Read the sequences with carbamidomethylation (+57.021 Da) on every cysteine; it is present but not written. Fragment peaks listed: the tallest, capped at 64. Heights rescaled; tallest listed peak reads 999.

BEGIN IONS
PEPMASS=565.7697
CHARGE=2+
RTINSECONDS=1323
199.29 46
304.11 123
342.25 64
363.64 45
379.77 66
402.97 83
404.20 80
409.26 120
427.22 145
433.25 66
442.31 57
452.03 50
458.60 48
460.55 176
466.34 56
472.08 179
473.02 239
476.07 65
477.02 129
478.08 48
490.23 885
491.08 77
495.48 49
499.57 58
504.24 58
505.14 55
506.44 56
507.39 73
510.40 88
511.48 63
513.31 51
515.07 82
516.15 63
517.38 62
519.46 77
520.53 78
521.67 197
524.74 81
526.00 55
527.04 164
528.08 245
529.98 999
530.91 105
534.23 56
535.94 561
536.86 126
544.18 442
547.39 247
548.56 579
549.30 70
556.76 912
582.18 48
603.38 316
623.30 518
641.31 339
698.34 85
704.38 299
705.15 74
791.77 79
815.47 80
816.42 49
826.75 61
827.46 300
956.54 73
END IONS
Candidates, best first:
  [Gln->pyro-Glu]-QVSETLGEER 99%
Molecular formula: C46H75N13O20 | Calculated mass: 1129.5251 Da | Precursor error: -0.3 ppm | Backbone bonds with an ion: 7 of 9 | Protein: Adenylosuccinate lyase (purB, Q99SX9) | Location: 76-85 | Organism: Staphylococcus aureus | Residues whose order the peaks leave open: V2-E4
Explained peaks: {"y2": 304.11, "b4-H2O": 409.26, "b4": 427.22, "y3": 433.25, "y4": 490.23, "y4 M+1": 491.08, "y9++": 510.40, "parent-H2O++": 556.76, "y5": 603.38, "b6-H2O": 623.30, "b6": 641.31, "b7": 698.34, "y6": 704.38, "y7-H2O": 815.47, "b8": 827.46, "b9": 956.54}

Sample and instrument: Species of origin: Staphylococcus aureus. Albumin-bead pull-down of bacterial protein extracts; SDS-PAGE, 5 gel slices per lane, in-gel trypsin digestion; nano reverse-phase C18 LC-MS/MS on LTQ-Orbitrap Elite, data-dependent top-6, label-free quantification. Experimental condition: genotype: srtA deletion; treatment: albumin bait; extract: albumin pull-down. Cleavage enzyme: trypsin. Acquired on LTQ Orbitrap Elite with CID. Expect fragment mass errors of up to 0.5 m/z.